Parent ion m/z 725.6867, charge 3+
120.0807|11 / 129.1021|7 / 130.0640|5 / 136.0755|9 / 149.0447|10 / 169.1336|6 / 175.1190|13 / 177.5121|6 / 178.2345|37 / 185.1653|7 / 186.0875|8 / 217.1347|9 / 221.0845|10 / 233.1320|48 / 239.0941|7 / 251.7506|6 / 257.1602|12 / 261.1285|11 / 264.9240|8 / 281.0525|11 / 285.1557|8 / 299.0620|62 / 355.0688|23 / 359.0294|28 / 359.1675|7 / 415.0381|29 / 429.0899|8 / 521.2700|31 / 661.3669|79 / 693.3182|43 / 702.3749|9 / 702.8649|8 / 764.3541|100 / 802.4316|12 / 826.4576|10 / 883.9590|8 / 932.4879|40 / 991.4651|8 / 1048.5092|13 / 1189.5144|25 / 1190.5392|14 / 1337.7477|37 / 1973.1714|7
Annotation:
175.12	y1
521.27	y5
693.32	y7
764.35	y8
1048.51	y11
186.09	b3
285.16	b4
257.16	a4
Peptide call: GGAVGEQSAWALGNIAGDGTSTR (0.90)
Chemical formula: C90H143N29O34
Precursor error: +1.4 ppm
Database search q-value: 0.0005
Species: Trichoplusia ni
Measured neutral mass: 2174.038 Da
Order not shown by the fragments: G1-A3, G5-L12, G13-I15, G17-D18, G19-T22

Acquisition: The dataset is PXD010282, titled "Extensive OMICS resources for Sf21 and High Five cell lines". The study covers Spodoptera frugiperda and Trichoplusia ni. Proteins were subjected to digestion with trypsin. Fragments with a clear isotope pattern were recalculated as singly charged ions.